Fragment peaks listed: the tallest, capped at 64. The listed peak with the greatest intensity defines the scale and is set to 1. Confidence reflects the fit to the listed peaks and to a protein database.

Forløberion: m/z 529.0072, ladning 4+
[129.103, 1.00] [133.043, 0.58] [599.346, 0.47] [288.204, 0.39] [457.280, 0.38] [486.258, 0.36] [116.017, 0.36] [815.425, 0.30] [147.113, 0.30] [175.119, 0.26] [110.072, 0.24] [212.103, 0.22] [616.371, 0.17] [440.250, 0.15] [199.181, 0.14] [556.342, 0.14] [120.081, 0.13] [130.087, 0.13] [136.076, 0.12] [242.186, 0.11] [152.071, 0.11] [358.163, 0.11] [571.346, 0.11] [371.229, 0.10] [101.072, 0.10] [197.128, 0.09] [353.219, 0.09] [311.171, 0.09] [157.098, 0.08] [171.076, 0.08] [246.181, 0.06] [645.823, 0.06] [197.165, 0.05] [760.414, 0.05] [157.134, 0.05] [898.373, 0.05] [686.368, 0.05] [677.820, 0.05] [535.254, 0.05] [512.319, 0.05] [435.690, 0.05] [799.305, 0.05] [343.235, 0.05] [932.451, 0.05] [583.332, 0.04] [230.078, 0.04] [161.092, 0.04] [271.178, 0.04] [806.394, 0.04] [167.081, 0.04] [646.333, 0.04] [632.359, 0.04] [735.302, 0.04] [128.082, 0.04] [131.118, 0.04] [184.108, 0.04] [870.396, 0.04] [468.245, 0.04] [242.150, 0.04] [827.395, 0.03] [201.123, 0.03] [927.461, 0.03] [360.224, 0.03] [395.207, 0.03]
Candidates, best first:
  KLEDLC(cam)PSTHNM(ox)DVPNVK (very strong)
Mods: carbamidomethylation on C6 and oxidation on M12
Molecular formula: C88H145N25O31S2
Explained intensity: 57%
Protein's organism: Neurospora crassa
Residues whose order the peaks leave open: K1-L2, P7-T9, N11-D13
Interpreted peaks: 110.07 is Imm-H; 129.10 is y1-H2O; 130.09 is y1-NH3; 133.04 is Imm-C(cam); 147.11 is y1; 242.19 is b2; 246.18 is y2; 311.17 is internal-VPN; 343.24 is a3; 353.22 is b3-H2O; 358.16 is internal-LED; 360.22 is y3; 371.23 is b3; 440.25 is y4-NH3; 457.28 is y4; 468.25 is b4-H2O; 486.26 is b4; 535.25 is y9^2; 556.34 is y5; 571.35 is a5; 599.35 is b5; 645.82 is y12-CH4SO^2; 677.82 is y12^2; 932.45 is y8

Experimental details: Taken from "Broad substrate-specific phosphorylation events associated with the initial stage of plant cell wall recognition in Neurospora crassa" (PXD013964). Organism(s): Neurospora crassa. Conditions of this sample: strain: FGSC 2489; genotype: wild type; medium: Vogel's salts, pre-grown on 2% sucrose; treatment: D-xylose; dose: 2 mM; time: 2 minute. The protease here was trypsin. The peptides were measured on Q Exactive.